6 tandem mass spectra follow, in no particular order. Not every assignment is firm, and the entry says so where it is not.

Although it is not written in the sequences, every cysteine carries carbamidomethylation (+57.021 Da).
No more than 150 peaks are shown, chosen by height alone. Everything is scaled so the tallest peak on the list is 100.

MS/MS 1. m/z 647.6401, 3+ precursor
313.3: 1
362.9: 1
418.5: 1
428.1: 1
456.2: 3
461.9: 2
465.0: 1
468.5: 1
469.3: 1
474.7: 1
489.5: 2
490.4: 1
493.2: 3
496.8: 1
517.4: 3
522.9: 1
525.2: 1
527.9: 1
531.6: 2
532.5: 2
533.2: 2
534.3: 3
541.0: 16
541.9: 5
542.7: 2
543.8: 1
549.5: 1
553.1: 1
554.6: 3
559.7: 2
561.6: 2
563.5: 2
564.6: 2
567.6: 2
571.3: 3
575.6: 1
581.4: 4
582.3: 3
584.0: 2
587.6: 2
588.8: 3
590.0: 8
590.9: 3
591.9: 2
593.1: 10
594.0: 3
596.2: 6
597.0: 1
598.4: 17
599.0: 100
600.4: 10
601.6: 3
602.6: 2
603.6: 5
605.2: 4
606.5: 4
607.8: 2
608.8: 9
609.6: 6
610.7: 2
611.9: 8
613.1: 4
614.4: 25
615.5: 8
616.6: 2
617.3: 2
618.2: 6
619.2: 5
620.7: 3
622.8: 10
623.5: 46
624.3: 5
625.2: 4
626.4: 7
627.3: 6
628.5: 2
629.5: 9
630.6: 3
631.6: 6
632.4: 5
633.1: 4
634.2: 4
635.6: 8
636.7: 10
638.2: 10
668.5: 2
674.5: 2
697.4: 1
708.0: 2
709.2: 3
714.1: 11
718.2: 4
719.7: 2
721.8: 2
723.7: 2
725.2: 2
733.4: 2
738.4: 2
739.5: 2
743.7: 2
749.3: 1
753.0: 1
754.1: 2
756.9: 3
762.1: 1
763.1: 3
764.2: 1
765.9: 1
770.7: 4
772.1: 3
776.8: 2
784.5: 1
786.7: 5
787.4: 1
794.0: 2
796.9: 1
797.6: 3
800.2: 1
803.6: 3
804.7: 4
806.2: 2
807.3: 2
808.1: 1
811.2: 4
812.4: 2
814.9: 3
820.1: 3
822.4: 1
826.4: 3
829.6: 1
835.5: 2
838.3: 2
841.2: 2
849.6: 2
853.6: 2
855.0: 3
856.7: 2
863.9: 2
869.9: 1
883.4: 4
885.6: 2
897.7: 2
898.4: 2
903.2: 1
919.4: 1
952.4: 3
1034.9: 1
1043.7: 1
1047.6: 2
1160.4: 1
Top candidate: unidentified

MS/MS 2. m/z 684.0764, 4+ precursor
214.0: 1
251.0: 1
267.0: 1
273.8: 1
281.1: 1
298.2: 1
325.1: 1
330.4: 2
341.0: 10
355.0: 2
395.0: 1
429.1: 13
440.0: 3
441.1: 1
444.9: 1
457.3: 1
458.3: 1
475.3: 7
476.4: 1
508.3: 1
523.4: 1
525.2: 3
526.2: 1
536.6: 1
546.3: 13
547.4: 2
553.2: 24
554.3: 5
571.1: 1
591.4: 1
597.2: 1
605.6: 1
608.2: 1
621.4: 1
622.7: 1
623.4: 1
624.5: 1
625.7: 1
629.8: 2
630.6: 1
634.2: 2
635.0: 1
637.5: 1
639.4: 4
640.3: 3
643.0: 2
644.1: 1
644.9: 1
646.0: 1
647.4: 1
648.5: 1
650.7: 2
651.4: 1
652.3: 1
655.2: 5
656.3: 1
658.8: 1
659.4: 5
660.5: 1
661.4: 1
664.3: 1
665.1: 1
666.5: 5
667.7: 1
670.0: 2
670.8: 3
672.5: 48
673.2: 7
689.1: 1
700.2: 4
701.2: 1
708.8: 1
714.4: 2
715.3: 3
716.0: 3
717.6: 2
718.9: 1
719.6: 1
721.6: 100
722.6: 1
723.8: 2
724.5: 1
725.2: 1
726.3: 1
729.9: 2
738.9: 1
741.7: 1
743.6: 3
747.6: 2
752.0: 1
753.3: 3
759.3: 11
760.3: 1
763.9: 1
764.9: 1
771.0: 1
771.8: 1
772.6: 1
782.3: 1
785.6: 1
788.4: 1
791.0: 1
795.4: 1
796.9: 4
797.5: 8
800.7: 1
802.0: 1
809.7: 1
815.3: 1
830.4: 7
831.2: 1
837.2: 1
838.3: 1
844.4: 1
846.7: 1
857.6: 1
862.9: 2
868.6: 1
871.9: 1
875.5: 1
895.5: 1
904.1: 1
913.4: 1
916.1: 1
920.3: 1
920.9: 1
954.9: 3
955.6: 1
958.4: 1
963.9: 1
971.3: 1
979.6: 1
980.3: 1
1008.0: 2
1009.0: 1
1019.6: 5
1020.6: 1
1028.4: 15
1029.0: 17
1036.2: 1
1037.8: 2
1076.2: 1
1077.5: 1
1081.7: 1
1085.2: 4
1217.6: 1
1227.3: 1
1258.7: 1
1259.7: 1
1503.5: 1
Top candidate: EDVNIFPEKGS(+79.97)YRELSEIAEQAK as its M+1 isotope (0.65) or EDVNIFPEKGSYRELS(+79.97)EIAEQAK as its M+1 isotope (0.30)
Assignments, assuming the first: 330.4 is y6(2+), 475.3 is y4, 476.4 is y4 M+1, 546.3 is y5, 547.4 is y5 M+1, 553.2 is b5-H2O, 659.4 is y6, 660.5 is y6 M+1, 672.5 is y17(3+), 721.6 is y18(3+) or b12-H2O(2+), 759.3 is y19(3+) or b13-H3PO4(2+), 1028.4 is b17-H2O(2+), 1085.2 is b18-H2O(2+)

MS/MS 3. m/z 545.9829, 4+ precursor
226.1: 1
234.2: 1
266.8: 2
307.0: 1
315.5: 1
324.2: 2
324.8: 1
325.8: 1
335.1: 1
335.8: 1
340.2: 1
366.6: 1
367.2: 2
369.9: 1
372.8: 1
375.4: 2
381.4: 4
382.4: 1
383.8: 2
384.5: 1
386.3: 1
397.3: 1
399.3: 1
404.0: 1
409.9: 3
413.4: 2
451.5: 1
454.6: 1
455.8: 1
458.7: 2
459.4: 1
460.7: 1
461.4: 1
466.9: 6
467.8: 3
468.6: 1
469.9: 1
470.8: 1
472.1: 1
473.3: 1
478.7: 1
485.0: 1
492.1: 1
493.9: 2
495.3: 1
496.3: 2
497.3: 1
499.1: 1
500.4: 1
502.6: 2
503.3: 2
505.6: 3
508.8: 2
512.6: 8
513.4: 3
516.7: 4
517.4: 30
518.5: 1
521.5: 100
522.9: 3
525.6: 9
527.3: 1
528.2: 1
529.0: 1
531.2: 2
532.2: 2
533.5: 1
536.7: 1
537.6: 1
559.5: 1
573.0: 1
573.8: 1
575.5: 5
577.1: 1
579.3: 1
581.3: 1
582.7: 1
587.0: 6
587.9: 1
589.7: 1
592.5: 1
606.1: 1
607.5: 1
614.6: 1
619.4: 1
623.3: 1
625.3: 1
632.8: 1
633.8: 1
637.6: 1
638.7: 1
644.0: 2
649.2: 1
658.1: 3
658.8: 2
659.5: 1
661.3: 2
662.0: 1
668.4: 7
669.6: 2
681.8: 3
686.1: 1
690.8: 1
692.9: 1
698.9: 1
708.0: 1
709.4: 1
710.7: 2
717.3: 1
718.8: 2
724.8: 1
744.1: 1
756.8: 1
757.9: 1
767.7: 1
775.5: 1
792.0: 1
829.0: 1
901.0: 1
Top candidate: HEHENNGDAS(+79.97)VNKPVHCR as its M+1 isotope (0.98)
Calculated mass: 2178.9015 Da
Order not fixed by the main ion series: H1-N5, D8-K13, P14-R18
Assignments: 324.2 is b5(2+), 381.4 is b6(2+), 409.9 is b7(2+), 517.4 is y14-H3PO4(3+), 521.5 is p-H3PO4(4+), 575.5 is y10-H3PO4(2+), 644.0 is b12-H3PO4(2+), 668.4 is y5, 669.6 is y5 M+1

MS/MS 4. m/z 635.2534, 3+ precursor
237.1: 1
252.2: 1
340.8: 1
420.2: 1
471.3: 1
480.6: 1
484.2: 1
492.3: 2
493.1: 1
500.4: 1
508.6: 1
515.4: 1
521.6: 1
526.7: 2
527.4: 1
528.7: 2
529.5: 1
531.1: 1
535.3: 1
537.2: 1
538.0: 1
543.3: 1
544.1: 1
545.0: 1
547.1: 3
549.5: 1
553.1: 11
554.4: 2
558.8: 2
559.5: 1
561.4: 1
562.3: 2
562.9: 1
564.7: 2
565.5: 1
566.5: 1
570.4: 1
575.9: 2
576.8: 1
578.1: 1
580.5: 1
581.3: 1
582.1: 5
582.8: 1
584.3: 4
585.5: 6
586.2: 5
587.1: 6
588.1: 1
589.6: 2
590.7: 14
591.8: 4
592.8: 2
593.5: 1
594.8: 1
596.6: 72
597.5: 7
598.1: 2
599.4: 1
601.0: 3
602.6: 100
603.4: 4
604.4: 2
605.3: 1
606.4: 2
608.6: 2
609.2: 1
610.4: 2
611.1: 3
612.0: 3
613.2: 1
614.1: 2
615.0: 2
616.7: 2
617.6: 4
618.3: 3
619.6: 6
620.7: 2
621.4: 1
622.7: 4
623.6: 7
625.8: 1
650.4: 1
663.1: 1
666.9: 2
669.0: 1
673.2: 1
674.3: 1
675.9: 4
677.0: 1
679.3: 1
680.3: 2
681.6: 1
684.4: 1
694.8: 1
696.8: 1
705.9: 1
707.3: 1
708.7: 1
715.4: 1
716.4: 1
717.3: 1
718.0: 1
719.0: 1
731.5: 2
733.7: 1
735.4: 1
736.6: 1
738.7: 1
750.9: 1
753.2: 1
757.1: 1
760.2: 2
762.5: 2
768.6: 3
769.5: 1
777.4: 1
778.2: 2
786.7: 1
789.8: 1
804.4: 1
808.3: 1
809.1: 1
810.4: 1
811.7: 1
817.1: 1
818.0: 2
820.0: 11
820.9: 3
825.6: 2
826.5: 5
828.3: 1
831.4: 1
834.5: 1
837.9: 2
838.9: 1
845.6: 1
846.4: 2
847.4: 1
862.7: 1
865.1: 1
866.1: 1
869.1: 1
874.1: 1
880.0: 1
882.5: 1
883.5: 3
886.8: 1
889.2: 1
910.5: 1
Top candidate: HNWDLSS(+79.97)HDGSSSGSHL as its M+1 isotope (0.70)
Assignments: 553.1 is b4, 602.6 is p-H3PO4(3+), 675.9 is y13(2+), 826.5 is y15(2+), 883.5 is y16(2+)

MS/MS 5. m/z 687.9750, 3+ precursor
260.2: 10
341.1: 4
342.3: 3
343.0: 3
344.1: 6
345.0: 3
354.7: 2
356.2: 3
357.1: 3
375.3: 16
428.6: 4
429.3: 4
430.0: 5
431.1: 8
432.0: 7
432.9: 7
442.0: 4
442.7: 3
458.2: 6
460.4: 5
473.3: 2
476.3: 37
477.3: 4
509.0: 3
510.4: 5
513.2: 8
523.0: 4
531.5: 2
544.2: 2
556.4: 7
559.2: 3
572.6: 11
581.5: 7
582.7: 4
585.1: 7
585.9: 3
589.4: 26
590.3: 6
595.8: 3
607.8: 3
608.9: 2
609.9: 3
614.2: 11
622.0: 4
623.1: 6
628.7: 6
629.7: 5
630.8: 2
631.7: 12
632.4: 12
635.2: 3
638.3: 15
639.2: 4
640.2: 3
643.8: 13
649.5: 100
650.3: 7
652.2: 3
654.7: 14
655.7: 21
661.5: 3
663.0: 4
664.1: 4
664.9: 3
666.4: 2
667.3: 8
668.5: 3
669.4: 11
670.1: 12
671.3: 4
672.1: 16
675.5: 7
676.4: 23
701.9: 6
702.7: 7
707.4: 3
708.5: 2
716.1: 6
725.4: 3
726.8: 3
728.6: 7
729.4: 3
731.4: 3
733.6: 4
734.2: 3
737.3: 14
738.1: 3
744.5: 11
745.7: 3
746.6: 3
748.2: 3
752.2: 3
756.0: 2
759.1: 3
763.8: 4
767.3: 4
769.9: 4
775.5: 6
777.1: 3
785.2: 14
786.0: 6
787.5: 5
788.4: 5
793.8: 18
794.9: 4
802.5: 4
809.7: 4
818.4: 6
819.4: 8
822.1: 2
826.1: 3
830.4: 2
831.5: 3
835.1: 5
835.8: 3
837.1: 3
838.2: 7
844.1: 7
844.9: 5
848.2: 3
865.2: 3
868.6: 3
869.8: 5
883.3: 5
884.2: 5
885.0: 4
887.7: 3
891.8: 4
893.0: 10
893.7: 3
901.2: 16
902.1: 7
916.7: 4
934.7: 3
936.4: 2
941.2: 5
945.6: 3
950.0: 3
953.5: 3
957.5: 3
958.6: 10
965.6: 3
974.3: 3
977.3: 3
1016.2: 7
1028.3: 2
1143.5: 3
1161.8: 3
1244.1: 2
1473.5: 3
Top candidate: SS(+79.97)EETSSIDTNELITDLK (0.60) or S(+79.97)SEETSSIDTNELITDLK (0.30)
Assignments, assuming the first: 260.2 is y2, 375.3 is y3, 476.3 is y4, 477.3 is y4 M+1, 513.2 is b4, 589.4 is y5, 590.3 is y5 M+1, 614.2 is b5, 631.7 is b12-H3PO4(2+), 638.3 is y11(2+), 655.7 is p-H3PO4(3+), 737.3 is b13(2+), 793.8 is b14(2+), 831.5 is y7, 893.0 is b16-H2O(2+), 945.6 is y8, 958.6 is b17(2+), 1473.5 is b13

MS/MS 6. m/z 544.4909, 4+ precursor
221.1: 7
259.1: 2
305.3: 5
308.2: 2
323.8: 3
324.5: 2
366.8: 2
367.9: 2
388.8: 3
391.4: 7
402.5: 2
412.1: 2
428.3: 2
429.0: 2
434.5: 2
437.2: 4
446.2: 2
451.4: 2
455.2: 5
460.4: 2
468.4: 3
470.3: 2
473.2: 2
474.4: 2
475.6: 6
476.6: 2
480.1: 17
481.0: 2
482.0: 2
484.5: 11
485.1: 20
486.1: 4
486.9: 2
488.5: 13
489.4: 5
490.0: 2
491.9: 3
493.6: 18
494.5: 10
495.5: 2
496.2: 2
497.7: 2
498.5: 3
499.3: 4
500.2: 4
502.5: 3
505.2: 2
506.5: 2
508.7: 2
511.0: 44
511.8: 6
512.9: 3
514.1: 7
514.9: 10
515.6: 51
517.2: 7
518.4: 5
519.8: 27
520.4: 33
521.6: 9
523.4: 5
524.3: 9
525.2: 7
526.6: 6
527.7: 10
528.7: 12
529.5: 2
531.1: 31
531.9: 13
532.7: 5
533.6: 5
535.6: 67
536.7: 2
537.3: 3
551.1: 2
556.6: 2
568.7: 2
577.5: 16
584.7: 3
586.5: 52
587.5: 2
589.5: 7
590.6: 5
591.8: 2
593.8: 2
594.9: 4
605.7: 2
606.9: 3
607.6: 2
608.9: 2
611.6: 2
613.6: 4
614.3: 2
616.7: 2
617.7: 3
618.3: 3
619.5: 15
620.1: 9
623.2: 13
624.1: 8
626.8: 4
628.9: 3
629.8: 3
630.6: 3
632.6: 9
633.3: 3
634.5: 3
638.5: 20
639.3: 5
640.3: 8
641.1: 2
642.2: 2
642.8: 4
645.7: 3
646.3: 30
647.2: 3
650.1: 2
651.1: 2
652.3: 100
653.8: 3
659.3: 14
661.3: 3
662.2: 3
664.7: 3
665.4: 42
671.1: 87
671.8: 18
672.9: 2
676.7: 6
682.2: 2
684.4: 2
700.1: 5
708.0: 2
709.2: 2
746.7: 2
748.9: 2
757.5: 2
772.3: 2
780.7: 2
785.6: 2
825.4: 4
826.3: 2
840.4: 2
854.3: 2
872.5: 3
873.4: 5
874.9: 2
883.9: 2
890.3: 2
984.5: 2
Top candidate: YGSTDHDNLSSGKKS(+79.97)PDSAK as its M+1 isotope (0.60) or YGSTDHDNLSS(+79.97)GKKSPDSAK as its M+1 isotope (0.25) or YGSTDHDNLS(+79.97)SGKKSPDSAK as its M+1 isotope (0.10)
Assignments, assuming the first: 221.1 is b2, 517.2 is y5, 519.8 is p-H3PO4(4+), 524.3 is b5, 577.5 is y11-H2O(2+), 586.5 is y11(2+), 623.2 is y17(3+), 652.3 is y18(3+), 661.3 is b6, 671.1 is y19(3+)

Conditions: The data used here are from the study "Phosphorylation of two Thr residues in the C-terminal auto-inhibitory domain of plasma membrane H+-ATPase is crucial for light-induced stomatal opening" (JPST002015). Sample organism: Arabidopsis thaliana. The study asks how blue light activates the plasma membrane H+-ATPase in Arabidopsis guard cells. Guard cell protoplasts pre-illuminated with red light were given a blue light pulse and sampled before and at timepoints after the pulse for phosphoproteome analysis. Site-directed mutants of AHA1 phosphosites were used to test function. Enzyme: trypsin. For these measurements the instrument was LTQ Orbitrap. Fragment tolerance: 0.5 m/z.